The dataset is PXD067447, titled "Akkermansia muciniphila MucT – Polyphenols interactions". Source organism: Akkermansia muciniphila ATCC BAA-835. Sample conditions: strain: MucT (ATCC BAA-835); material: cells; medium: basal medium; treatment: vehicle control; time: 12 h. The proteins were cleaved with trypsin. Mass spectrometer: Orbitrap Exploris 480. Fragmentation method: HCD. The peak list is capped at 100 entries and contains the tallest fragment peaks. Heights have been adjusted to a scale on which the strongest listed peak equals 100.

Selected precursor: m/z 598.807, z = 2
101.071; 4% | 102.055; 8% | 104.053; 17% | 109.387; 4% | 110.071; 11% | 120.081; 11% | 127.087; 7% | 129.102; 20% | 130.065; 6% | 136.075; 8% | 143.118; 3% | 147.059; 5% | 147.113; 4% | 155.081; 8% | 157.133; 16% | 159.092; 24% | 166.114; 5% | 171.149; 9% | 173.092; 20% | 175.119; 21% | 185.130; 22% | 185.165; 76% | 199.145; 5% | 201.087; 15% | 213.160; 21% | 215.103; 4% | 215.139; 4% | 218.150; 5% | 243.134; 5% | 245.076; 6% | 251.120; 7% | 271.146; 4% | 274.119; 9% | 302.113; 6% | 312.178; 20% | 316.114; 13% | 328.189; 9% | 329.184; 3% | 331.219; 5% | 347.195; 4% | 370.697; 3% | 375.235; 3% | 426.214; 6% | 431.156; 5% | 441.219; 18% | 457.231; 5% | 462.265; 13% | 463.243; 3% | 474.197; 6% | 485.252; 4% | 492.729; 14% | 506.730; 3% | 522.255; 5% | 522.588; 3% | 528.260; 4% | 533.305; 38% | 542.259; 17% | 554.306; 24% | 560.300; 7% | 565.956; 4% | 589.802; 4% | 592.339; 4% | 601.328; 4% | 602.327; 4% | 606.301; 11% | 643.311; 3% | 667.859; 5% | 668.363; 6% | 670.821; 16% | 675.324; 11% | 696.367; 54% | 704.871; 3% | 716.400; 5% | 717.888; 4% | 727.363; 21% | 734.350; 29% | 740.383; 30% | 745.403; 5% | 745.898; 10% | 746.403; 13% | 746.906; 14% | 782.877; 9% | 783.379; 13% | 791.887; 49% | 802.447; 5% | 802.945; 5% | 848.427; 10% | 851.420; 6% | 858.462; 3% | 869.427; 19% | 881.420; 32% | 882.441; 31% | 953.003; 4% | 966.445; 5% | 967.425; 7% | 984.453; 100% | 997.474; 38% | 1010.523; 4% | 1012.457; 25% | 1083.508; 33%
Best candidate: LVDEWLEHR
Confidence: 99%
Modifications: none | Formula: C54H81N15O16 | Bond coverage: 8 of 8 | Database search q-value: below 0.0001 | Observed mass: 1195.599 Da | Residues the ladder does not order: none
Explained peaks:
175.119: y1
312.178: y2
441.219: y3
554.306: y4
740.383: y5
370.697: y5^2+
869.427: y6
984.453: y7
492.729: y7^2+
1083.508: y8
542.259: y8^2+
213.160: b2
328.189: b3
457.231: b4
643.311: b5
851.420: y6-H2O
426.214: y6-H2O^2+
966.445: y7-H2O
967.425: y7-NH3
185.165: a2
589.802: precursor-H2O^2+
431.156: int. DEW
102.055: Imm-E
110.071: Imm-H
159.092: Imm-W